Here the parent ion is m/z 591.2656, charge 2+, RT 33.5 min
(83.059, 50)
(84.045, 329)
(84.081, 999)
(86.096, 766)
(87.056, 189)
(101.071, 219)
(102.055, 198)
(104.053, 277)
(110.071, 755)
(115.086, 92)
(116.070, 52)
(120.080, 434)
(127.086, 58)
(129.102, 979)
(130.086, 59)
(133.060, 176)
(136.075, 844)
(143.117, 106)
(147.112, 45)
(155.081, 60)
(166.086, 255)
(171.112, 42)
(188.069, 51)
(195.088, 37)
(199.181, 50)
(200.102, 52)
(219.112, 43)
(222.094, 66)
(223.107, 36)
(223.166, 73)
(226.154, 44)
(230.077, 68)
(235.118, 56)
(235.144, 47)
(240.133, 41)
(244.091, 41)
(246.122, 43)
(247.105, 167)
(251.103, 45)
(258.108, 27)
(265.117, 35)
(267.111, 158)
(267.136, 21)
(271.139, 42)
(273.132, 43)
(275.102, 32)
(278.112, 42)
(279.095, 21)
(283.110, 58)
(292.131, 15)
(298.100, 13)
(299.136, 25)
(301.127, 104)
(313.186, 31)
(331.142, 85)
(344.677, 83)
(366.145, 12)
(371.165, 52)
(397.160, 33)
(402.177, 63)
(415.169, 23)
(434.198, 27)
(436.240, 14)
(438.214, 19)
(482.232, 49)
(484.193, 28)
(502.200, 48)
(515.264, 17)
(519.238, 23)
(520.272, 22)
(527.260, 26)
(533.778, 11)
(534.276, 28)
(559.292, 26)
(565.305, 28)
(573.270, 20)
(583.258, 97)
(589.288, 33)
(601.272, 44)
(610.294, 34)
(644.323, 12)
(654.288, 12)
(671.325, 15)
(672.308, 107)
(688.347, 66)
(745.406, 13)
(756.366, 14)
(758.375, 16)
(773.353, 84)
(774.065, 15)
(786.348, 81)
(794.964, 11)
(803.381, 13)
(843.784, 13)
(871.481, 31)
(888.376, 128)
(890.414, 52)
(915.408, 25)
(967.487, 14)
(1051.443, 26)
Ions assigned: 84.05 is imm(E-H2O); 87.06 is imm(N); 102.06 is imm(E); 110.07 is imm(H); 120.08 is imm(F); 136.08 is imm(Y); 166.09 is y1+; 267.14 is y2+; 273.13 is a2+; 292.13 is b5-H2O++; 301.13 is b2+; 397.16 is b3-H2O+; 415.17 is b3+; 484.19 is b4-H2O+; 502.20 is b4+; 583.26 is b5-H2O+; 601.27 is b5+; 654.29 is b6-H2O+; 672.31 is b6+; 786.35 is b7+; 915.41 is b8+
Peptide candidates:
1) HYNSVANETF (prob. 0.99)
Modified residues: none
Chemical formula: C52H72N14O18
Theoretical neutral mass: 1180.5149 Da
Precursor error: +1.5 ppm
Share of listed intensity explained: 36%
Bonds covered: 8 of 9
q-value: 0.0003
From protein: Fanconi anemia group I protein (FANCI, Q9NVI1)
Location: 574-583
Observed mass: 1180.517 Da
Order taken from the database: H1-Y2

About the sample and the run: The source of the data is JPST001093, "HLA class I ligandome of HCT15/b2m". Organism: Homo sapiens. Which protease was used? None; the peptides were measured undigested. The mass spectrometer was Q Exactive.